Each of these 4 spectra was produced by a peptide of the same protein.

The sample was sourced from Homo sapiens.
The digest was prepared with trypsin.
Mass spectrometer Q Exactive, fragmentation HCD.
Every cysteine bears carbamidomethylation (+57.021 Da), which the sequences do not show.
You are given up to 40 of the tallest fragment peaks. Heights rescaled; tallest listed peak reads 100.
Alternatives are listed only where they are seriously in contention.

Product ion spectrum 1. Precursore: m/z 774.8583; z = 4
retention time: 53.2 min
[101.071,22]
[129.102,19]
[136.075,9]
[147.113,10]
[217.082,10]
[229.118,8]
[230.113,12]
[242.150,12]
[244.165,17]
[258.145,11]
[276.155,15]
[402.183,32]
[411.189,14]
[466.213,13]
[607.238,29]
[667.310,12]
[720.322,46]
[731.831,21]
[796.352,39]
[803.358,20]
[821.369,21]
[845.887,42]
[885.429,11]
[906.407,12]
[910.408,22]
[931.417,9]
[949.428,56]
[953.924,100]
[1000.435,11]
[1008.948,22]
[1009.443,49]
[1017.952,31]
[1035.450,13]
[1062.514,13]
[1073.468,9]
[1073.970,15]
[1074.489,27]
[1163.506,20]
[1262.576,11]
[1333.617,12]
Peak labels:
  101.071 immonium Q
  129.102 y1-H2O
  147.113 y1
  217.082 int ES
  229.118 int DL
  230.113 int TQ
  242.150 int QL
  258.145 y2-H2O
  276.155 y2
  402.183 b7-H2O++
  411.189 b7++
  466.213 b8-H2O++
  607.238 b5
  667.310 y11++
  720.322 b6
  731.831 y12++
  796.352 y13++
  803.358 b7-H2O
  821.369 b7
  845.887 y14++
  885.429 b8-CH4SO
  906.407 y7
  910.408 y15++
  931.417 b8-H2O
  949.428 b8
  953.924 y16++
  1008.948 y17-H2O++
  1009.443 y17-NH3++
  1017.952 y17++
  1035.450 y8
  1062.514 b9
  1074.489 y18++
  1163.506 y9
  1262.576 y10
  1333.617 y11
Proposed peptide: KM(ox)ESDLTQLQSEVEEAVQECRNAEEK
Estimated confidence: very strong, 99%

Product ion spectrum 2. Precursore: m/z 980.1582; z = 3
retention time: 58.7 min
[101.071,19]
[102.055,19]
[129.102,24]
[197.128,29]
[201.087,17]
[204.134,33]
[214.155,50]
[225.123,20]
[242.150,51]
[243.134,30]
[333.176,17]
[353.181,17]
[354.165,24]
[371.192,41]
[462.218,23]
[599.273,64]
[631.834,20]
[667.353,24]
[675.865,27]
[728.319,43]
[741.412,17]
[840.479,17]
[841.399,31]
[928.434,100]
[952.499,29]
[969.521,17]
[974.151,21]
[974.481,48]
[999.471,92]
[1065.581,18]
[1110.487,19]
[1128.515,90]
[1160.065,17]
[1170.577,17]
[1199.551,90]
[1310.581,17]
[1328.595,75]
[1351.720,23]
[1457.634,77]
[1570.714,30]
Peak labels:
  101.071 a1
  102.055 immonium E
  129.102 y1-H2O
  201.087 int EA
  204.134 y2
  214.155 a2
  225.123 b2-NH3
  242.150 b2
  243.134 int LE
  333.176 y3
  353.181 b3-H2O
  354.165 b3-NH3
  371.192 b3
  462.218 y4
  599.273 y5
  675.865 b12-H2O++
  728.319 y6
  741.412 b13++
  840.479 b7
  841.399 y7
  928.434 y8
  952.499 b8-NH3
  969.521 b8
  974.151 precursor-H2O+++
  974.481 precursor-NH3+++
  999.471 y9
  1065.581 b9-NH3
  1128.515 y10
  1199.551 y11
  1310.581 y12-H2O
  1328.595 y12
  1457.634 y13
  1570.714 y14
Proposed peptide: QLEVEKLELQSALEEAEASLEHEEGK
Estimated confidence: very strong, 99%

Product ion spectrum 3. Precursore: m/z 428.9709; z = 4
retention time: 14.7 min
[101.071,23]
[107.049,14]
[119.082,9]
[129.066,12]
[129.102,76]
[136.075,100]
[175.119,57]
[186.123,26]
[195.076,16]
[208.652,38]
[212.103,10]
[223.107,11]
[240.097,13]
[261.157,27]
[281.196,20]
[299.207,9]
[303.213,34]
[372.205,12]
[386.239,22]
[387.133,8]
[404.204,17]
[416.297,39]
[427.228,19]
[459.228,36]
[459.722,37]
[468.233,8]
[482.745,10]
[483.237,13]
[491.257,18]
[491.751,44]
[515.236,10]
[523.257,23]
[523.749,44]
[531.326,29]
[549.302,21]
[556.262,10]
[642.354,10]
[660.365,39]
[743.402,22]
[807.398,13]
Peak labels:
  101.071 immonium Q
  136.075 immonium Y
  175.119 y1
  186.123 b2
  208.652 y3++
  281.196 b3-H2O
  299.207 b3
  303.213 y2
  372.205 y6-CH4SO++
  386.239 b4
  404.204 y6++
  416.297 y3
  459.228 y7-H2O++
  459.722 y7-NH3++
  468.233 y7++
  523.257 y8-H2O++
  523.749 y8-NH3++
  531.326 y4
  549.302 b5
  642.354 y5-H2O
  660.365 y5
  743.402 y6-CH4SO
  807.398 y6
Proposed peptide: GKLSYTQQM(ox)EDLKR
Estimated confidence: very strong, 99%

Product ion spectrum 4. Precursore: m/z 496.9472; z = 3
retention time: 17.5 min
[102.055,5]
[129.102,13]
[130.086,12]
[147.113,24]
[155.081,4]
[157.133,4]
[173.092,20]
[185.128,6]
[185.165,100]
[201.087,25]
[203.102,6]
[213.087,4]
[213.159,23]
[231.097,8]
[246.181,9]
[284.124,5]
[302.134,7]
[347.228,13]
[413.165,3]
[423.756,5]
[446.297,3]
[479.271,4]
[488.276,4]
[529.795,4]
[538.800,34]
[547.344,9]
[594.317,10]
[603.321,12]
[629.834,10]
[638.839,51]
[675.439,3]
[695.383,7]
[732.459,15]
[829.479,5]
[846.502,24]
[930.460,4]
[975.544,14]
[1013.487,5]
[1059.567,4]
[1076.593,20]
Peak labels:
  102.055 immonium E
  129.102 y1-H2O
  130.086 y1-NH3
  147.113 y1
  157.133 int IA-CO
  173.092 int AE-CO
  185.128 int IA
  185.165 a2
  201.087 int AE
  203.102 int ET-CO
  213.087 int ET-H2O
  213.159 b2
  231.097 int ET
  246.181 y2
  284.124 int AET-H2O
  302.134 int AET
  347.228 y3
  423.756 y8++
  446.297 y4
  479.271 y9-H2O++
  488.276 y9++
  529.795 y10-H2O++
  538.800 y10++
  547.344 y5
  594.317 y11-H2O++
  603.321 y11++
  629.834 y12-H2O++
  638.839 y12++
  675.439 y6
  695.383 y13++
  732.459 y7
  829.479 y8-NH3
  846.502 y8
  975.544 y9
  1059.567 y10-NH3
  1076.593 y10
Proposed peptide: VIAETENGKTVTVK
Estimated confidence: very strong, 99%

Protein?
Myosin-6 (MYH6, P13533).